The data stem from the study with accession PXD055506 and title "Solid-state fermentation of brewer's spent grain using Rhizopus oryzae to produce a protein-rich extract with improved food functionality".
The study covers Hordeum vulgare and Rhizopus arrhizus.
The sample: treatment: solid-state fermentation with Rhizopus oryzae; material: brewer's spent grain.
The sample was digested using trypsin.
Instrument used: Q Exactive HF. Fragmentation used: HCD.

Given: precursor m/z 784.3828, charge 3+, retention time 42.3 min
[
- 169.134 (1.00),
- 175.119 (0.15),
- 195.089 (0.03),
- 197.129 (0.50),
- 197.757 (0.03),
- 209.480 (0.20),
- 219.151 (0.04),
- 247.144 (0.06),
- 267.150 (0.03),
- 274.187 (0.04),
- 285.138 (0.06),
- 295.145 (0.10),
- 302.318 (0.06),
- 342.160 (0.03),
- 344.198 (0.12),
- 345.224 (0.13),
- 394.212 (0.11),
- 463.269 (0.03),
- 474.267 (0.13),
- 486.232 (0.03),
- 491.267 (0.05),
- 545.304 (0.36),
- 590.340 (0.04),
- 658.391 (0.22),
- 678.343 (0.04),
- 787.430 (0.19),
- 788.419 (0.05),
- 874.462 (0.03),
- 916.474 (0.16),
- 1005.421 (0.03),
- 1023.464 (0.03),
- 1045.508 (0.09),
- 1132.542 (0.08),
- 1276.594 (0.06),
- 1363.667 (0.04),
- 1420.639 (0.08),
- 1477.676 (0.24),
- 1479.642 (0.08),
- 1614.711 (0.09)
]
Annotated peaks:
175.12  y1
274.19  y2
345.22  y3
474.27  y4
545.30  y5
658.39  y6
787.43  y7
394.21  y7++
916.47  y8
1045.51  y9
1276.59  y12
1420.64  y14
1477.68  y15
1614.71  y16
197.13  b2
344.20  b3
491.27  b4
590.34  b5
874.46  b7
1132.54  b11
169.13  a2
463.27  a4
195.09  int HG
247.14  int VF
267.15  int FF-CO
295.15  int FF
ID: PVFFVFHGGSGSSEEEIAEAVR
Match confidence: 0.99
Mass error: +1.5 ppm; Explained intensity: 85%; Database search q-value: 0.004; Stretches of unproven order: P1-V2, G9-S10